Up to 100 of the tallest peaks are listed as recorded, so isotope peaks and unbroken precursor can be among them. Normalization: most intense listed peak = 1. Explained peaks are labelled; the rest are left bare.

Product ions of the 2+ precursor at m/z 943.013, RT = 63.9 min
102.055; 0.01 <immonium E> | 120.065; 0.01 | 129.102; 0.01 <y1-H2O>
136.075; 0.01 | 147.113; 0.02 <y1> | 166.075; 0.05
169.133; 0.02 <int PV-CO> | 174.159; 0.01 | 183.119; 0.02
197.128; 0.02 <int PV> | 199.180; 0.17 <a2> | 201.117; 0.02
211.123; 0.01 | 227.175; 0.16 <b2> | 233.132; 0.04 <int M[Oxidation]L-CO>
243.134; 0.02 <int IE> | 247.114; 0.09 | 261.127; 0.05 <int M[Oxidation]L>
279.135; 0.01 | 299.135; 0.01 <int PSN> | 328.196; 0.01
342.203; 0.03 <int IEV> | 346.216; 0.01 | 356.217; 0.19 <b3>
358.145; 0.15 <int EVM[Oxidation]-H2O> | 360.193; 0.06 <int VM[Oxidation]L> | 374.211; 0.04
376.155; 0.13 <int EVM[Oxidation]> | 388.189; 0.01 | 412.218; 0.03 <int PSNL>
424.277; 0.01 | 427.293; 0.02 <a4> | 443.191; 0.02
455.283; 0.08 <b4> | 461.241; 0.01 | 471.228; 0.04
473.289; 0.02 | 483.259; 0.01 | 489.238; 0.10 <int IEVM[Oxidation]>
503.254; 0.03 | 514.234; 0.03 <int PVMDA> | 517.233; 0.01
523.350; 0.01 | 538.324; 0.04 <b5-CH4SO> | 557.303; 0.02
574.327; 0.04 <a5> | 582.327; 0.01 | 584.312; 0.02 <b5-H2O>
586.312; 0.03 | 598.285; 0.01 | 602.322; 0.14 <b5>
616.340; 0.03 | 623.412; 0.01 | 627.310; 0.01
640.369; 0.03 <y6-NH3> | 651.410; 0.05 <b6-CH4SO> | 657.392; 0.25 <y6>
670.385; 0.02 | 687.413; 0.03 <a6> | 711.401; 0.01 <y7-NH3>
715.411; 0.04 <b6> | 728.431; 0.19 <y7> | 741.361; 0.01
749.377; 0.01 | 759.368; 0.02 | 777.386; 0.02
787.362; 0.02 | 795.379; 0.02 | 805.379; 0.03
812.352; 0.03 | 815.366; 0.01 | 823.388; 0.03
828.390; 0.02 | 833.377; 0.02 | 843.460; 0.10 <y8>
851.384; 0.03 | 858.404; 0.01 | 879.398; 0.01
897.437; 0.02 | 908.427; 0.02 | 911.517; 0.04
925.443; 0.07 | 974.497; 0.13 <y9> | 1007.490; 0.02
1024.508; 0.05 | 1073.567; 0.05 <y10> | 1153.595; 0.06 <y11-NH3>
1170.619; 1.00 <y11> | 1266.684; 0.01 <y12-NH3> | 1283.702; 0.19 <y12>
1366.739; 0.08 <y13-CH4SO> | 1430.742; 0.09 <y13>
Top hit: LIEVM[Oxidation]LPVMDAPSNLVK, probability 99%
Modified residues: oxidation on M5
Elemental formula: C84H145N19O25S2
Theoretical neutral mass: 1884.0100 Da
Bond coverage: 11 of 16
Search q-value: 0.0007
Precursor neutral mass: 1884.011 Da

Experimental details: Protease: trypsin.